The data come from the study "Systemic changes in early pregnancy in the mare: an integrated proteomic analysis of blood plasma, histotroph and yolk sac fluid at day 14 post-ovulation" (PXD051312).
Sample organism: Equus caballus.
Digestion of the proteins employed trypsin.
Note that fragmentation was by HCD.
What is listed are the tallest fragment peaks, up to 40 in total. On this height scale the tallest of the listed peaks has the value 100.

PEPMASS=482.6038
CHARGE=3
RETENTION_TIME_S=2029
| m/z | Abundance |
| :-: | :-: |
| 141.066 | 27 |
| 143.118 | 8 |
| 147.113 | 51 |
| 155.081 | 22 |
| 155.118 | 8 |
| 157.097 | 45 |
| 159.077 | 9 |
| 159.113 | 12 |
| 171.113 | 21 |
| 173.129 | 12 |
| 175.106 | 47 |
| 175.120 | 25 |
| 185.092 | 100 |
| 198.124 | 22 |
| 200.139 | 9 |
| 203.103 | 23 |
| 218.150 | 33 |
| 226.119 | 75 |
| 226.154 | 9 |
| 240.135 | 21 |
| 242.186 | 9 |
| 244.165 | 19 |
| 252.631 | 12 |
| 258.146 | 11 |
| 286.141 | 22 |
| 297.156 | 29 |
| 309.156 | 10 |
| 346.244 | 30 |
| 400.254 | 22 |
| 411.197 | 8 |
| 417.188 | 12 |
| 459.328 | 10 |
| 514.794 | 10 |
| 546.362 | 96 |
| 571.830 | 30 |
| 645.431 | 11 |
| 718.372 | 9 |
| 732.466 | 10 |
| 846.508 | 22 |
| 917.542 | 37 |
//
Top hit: TTTPQANSVSLKAK
Confidence in the match: 99%
Also possible: nothing close
Modifications: none
Molecular formula: C61H108N18O22
Calculated mass: 1444.7886 Da
Share of listed intensity explained: 71%
Bonds covered: 11 of 13
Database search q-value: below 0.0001
Protein: RING-type E3 ubiquitin transferase (TRIM25, F6TYY3)
Protein positions: 433-446
Protein's organism: Equus caballus
Peaks accounted for: 147.113 -> y_1 | 218.150 -> y_2 | 346.244 -> y_3 | 459.328 -> y_4 | 546.362 -> y_5 | 645.431 -> y_6 | 732.466 -> y_7 | 846.508 -> y_8 | 917.542 -> y_9 | 571.830 -> y_11^2 | 203.103 -> b_2 | 200.139 -> y_2-H2O | 514.794 -> y_10-NH3^2 | 185.092 -> b_2-H2O | 286.141 -> b_3-H2O | 175.106 -> a_2 | 198.124 -> int. PQ-CO | 226.119 -> int. PQ | 242.186 -> int. LK | 297.156 -> int. PQA | 400.254 -> int. SLKA | 411.197 -> int. PQAN